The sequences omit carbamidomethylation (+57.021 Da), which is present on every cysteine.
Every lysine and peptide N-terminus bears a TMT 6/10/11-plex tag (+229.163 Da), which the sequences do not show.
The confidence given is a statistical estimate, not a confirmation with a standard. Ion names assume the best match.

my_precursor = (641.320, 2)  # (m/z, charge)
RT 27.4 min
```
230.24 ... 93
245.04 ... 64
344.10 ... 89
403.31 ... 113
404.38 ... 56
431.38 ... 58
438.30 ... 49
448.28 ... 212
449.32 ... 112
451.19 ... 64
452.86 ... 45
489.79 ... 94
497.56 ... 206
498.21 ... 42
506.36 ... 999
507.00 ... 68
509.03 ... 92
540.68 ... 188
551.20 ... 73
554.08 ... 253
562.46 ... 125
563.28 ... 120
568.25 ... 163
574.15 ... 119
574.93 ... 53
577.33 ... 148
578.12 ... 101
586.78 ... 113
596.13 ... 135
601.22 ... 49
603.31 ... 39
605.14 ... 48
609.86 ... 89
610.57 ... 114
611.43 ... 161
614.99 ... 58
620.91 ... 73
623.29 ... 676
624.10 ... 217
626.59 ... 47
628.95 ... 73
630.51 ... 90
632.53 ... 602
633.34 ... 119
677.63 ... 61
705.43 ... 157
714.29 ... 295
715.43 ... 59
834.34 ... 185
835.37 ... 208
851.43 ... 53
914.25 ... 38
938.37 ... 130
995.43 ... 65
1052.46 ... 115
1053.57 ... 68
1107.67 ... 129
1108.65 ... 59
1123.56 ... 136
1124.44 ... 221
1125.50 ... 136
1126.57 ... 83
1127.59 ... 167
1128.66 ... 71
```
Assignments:
  632.53 precursor-H2O++
  714.29 y5
  448.28 y3
  834.34 b5
  568.25 b3
  705.43 b4
  577.33 y4
  938.37 y7
  1107.67 b7
  403.31 a2
  344.10 b1
  551.20 b3-NH3
  1108.65 b7 iso1
  715.43 y5 iso1
  431.38 b2
  851.43 y6
Best hit: NSHHECIR
Confidence: 99%
Competing matches: none close
Modifications: only the fixed ones
Share of listed intensity explained: 28%
Bonds covered: 6 of 7
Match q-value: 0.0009
Protein: Ankycorbin (RAI14, Q9P0K7)
Position in protein: 96-103
Protein's organism: Homo sapiens
Measured neutral mass: 1280.625 Da
Order not shown by the fragments: C6-I7

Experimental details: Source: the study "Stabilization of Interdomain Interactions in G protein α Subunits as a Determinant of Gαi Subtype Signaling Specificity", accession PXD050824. Derived from Homo sapiens. The protein sample was treated with trypsin for digestion. Instrument = Orbitrap Fusion; fragmentation = CID. Expect fragment mass errors of up to 0.5 m/z.